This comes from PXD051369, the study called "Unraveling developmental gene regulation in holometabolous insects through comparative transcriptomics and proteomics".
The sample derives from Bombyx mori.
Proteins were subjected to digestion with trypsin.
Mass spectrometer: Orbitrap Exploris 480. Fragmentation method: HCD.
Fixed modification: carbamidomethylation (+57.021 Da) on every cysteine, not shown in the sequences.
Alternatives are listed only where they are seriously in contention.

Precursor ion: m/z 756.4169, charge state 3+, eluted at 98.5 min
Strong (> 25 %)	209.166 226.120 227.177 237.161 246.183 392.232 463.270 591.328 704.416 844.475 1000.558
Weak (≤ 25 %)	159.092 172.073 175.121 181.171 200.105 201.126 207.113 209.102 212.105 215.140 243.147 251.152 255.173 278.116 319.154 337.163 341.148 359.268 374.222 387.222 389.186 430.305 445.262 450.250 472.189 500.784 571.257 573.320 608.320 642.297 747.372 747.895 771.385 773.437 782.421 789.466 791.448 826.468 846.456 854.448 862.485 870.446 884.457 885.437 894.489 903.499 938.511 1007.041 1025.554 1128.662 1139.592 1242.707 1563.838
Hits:
1. (+42.01)-VLHAQISAYNKPNEMVALVK (good)
Molecular formula: C102H167N27O29S
Error: +6.4 ppm
Bonds covered: 15 of 19
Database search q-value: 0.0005
Neutral mass: 2266.229 Da
Fragment assignments: 200.105 = int(AQ); 201.126 = int(IS); 212.105 = int(PN); 227.177 = a(2); 237.161 = b(2)-H2O; 243.147 = int(NK); 246.183 = y(2); 251.152 = int(LH); 255.173 = b(2); 278.116 = int(YN); 337.163 = int(HAQ); 341.148 = int(PNE); 359.268 = y(3); 374.222 = b(3)-H2O; 387.222 = b(7)-H2O^2+; 392.232 = b(3); 430.305 = y(4); 445.262 = b(4)-H2O; 450.250 = int(LHAQ); 463.270 = b(4); 472.189 = int(PNEM); 500.784 = y(9)^2+; 571.257 = int(PNEMV); 573.320 = b(5)-H2O; 591.328 = b(5); 642.297 = int(PNEMVA); 704.416 = b(6); 773.437 = b(7)-H2O; 782.421 = y(14)^2+; 789.466 = y(7); 791.448 = b(7); 844.475 = b(8)-H2O; 862.485 = b(8); 894.489 = y(16)-NH3^2+; 903.499 = y(8); 938.511 = y(17)^2+; 1000.558 = y(9); 1007.041 = y(18)^2+; 1025.554 = b(9); 1128.662 = y(10); 1139.592 = b(10); 1242.707 = y(11); 1563.838 = y(14)